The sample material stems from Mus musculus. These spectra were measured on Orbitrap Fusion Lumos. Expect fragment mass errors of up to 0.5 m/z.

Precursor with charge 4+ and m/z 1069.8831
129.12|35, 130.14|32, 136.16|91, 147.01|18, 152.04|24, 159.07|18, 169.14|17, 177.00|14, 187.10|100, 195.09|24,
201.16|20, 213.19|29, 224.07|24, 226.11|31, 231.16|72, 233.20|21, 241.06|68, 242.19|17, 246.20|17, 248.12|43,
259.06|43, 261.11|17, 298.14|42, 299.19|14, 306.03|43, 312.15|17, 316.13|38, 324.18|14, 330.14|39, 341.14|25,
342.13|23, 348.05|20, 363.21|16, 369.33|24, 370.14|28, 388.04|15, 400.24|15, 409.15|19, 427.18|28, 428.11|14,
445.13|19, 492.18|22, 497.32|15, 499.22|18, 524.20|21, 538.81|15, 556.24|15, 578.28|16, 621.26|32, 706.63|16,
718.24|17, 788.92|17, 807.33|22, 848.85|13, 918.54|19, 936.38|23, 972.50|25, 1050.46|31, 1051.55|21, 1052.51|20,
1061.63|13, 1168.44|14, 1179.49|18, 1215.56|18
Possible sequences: no reliable match
Observed mass: 4275.503 Da